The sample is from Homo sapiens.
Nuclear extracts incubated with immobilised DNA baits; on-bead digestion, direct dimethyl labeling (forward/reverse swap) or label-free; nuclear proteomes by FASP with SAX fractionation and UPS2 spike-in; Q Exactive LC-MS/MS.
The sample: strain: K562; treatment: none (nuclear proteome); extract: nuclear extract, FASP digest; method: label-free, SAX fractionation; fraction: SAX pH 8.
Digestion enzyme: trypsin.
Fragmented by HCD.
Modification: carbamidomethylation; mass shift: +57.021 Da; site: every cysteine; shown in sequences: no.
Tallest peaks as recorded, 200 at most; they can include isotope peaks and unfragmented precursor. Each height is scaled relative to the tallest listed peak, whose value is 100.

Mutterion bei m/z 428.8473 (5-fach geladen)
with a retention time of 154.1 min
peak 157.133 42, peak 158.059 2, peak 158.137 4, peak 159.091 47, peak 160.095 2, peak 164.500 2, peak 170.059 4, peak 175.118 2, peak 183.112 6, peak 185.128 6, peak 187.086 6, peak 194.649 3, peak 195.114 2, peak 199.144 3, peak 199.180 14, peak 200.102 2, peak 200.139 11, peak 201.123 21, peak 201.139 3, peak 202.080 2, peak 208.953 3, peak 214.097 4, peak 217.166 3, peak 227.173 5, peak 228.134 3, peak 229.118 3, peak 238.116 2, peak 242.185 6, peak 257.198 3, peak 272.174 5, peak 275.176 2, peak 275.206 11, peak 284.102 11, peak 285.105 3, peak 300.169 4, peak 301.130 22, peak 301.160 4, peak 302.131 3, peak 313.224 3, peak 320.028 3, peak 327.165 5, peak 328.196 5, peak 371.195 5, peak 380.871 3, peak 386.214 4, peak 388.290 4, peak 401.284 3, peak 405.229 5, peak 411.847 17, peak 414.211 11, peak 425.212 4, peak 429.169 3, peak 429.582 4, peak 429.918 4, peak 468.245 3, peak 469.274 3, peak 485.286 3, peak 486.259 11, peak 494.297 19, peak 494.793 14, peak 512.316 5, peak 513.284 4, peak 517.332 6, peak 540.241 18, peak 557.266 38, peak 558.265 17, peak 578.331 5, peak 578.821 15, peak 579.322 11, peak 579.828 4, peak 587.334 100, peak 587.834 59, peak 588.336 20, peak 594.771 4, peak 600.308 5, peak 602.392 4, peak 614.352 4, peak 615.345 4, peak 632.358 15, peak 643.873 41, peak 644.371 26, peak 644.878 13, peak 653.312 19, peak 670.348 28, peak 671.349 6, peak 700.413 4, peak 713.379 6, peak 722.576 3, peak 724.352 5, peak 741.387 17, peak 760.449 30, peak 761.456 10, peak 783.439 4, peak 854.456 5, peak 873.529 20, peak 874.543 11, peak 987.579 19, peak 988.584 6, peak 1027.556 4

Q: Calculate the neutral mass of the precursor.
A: It is 2139.200 Da, since (m/z − 1.00728) × 5 gives that value.

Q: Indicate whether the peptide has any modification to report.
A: None to report.

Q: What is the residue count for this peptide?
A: Its length is 18 residues.

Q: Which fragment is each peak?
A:
- 275.206: y2
- 388.290: y3
- 194.649: y3²⁺
- 517.332: y4
- 632.358: y5
- 760.449: y6
- 873.529: y7
- 987.579: y8
- 494.297: y8²⁺
- 587.334: y9²⁺
- 643.873: y10²⁺
- 700.413: y11²⁺
- 185.128: b2
- 313.224: b3
- 512.316: b5
- 741.387: b7
- 371.195: b7²⁺
- 257.198: y2-H2O
- 614.352: y5-H2O
- 485.286: y8-H2O²⁺
- 578.331: y9-H2O²⁺
- 578.821: y9-NH3²⁺
- 724.352: b7-NH3
- 157.133: a2
- 199.180: LI-CO internal
- 200.102: AQ internal
- 200.139: KA internal
- 201.123: DL-CO internal
- 227.173: LI internal
- 228.134: NI internal
- 229.118: DL internal
- 242.185: LK internal
- 272.174: IW-CO internal
- 300.169: IW internal
- 301.130: WN internal
- 328.196: KAQ internal
- 414.211: IWN internal
- 429.169: AQND internal
- 159.091: Imm-W
- 158.137: a2 M+1
- 160.095: Imm-W M+1
- 302.131: WN internal M+1
- 494.793: y8²⁺ M+1
- 579.322: y9-NH3²⁺ M+1
- 579.828: y9-NH3²⁺ M+2
- 587.834: y9²⁺ M+1
- 588.336: y9²⁺ M+2
- 644.371: y10²⁺ M+1
- 644.878: y10²⁺ M+2
- 761.456: y6 M+1
- 988.584: y8 M+1

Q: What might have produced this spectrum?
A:
  ALKAQNDLIWNIKDELKK - confident

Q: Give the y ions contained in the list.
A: y2, y3, y4, y5, y6, y7, y8, y9, y10 and y11.

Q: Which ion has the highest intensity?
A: The peak at m/z 587.334 is assigned to y9²⁺, which represents the last 9 residues (WNIKDELKK), charge 2+.

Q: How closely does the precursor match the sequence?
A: From the calculated m/z, 428.8483, an error of -2.4 ppm follows.